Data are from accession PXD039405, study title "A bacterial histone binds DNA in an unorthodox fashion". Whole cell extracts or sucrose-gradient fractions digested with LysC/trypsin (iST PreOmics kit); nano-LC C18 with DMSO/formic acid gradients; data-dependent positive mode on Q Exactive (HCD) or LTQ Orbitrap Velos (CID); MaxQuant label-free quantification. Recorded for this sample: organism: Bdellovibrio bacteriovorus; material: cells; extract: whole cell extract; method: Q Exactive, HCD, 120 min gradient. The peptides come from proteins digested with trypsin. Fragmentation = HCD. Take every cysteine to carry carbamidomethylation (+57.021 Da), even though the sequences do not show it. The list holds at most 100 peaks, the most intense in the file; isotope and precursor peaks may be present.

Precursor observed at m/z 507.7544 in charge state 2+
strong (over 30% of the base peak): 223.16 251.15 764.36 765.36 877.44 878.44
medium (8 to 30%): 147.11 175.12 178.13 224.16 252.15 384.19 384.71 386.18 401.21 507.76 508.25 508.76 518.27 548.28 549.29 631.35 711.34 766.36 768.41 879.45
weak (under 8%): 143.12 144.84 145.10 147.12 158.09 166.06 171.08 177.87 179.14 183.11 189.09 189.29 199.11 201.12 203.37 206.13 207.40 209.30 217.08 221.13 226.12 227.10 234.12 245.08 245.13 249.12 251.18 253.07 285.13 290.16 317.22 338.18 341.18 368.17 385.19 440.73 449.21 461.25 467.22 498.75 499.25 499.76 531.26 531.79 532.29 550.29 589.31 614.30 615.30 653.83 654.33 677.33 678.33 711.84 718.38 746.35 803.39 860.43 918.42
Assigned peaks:
mz,ion
158.09,y1-NH3
175.12,y1
183.11,LS-H2O internal
189.09,SE-CO internal
199.11,PE-CO internal
201.12,LS internal
217.08,SE internal
223.16,a2
224.16,a2 isotope
227.10,PE internal
245.13,FP internal
251.15,b2
252.15,b2 isotope
338.18,b3
384.19,y3-NH3
385.19,y3-NH3 isotope
401.21,y3
467.22,b4
498.75,parent-H2O^2
499.25,parent-H2O^2 isotope
507.76,parent^2
531.26,y4-NH3
548.28,y4
549.29,y4 isotope
550.29,y4 2nd isotope
614.30,b5
615.30,b5 isotope
677.33,y5
678.33,y5 isotope
746.35,y6-H2O
764.36,y6
765.36,y6 isotope
766.36,y6 2nd isotope
877.44,y7
878.44,y7 isotope
879.45,y7 2nd isotope
Assignment: HLSEFPER
Posterior probability: 99%
Mods: none
Matched intensity: 70%
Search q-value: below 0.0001
Protein match: AMP-ligase (Bd3151, Q6MIK4)
Taxon: Bdellovibrio bacteriovorus
Observed mass: 1013.494 Da
Residues the ladder does not order: P6-E7